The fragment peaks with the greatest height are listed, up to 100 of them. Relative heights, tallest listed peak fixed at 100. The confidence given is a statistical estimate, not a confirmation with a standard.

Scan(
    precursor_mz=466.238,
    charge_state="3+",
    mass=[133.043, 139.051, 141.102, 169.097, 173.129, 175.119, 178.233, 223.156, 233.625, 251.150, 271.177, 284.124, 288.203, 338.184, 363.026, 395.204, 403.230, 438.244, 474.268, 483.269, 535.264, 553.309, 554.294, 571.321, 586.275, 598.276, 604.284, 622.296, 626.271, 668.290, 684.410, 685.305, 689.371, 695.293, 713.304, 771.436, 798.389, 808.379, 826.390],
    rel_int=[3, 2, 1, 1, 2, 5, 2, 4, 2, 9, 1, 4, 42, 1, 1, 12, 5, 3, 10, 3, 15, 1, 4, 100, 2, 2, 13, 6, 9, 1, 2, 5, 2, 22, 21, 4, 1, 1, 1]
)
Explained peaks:
175.119 → y1+ +R
288.203 → y2+ +L
403.230 → y3+ +D
474.268 → y4+ +A
571.321 → y5+ +P
684.410 → y6+ +L
771.436 → y7+ +S
251.150 → b2+ +HL
338.184 → b3+ +S
395.204 → b4+ +G
233.625 → b5++ +A
626.271 → b6+ +C[Carbamidomethyl]
713.304 → b7+ +S
826.390 → b8+ +L
271.177 → y2-NH3+
553.309 → y5-H2O+
554.294 → y5-NH3+
695.293 → b7-H2O+
808.379 → b8-H2O+
223.156 → a2+
598.276 → a6+
685.305 → a7+
798.389 → a8+
141.102 → int(PA-CO)
169.097 → int(PA)
284.124 → int(PAD)
133.043 → imm(C(cam))
Proposed peptides:
#1 HLSGAC[Carbamidomethyl]SLPADLR: confident
Mods: carbamidomethylation on C6
Cleavages seen: 11 of 12
Species: Trichoplusia ni
Measured neutral mass: 1395.692 Da
Residues the ladder does not order: H1-L2

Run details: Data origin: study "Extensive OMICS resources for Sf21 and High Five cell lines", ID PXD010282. Organisms in this study: Spodoptera frugiperda and Trichoplusia ni. The sample: strain: High Five; material: cells; extract: tryptic peptides, high pH reversed-phase prefractionated; method: MaxQuant Andromeda peak list, HCD FTMS. Enzyme used for proteolysis: trypsin. Charge deconvolution was applied to those fragments whose charge was readable.